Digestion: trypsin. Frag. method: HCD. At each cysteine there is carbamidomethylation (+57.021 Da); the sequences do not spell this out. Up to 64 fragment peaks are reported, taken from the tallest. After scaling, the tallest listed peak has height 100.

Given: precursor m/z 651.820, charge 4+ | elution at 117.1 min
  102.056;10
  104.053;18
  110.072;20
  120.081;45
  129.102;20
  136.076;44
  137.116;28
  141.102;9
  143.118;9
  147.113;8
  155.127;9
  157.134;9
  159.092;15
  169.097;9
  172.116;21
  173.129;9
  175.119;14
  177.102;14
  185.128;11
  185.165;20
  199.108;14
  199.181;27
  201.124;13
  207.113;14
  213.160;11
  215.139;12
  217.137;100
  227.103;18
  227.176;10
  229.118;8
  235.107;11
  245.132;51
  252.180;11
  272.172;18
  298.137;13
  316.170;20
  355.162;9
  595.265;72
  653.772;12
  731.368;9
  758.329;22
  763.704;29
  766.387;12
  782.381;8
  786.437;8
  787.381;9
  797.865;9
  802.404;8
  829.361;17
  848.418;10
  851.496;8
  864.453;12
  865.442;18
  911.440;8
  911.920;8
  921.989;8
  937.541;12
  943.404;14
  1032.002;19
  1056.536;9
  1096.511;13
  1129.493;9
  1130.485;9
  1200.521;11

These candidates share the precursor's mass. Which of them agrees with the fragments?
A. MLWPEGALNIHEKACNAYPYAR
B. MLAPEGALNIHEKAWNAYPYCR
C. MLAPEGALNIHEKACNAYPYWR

Pick B, MLAPEGALNIHEKAWNAYPYCR. Matched b and y ions by option: 3 for A, 15 for B and 11 for C.

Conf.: 99%
Assigned peaks:
a(2): 217.137
y(4): 595.265
b(2): 245.132
Y immonium: 136.076
y(19)+++: 763.704
y(5): 758.329
b(3): 316.170
H immonium: 110.072
y(17)++: 1032.002
M immonium: 104.053
int. PE: 227.103
y(6): 829.361
W immonium: 159.092
int. AY-CO: 207.113
y(1): 175.119
int. PE-CO: 199.108
y(7): 943.404
y(4)++: 298.137
y(18)++: 1096.511
y(9): 1200.521
int. LA: 185.128
int. AY: 235.107
E immonium: 102.056
int. LA-CO: 157.134
int. AP-CO: 141.102
int. AP: 169.097
int. APEG: 355.162
y(8): 1129.493
y(12)++: 797.865
y(20)+++: 787.381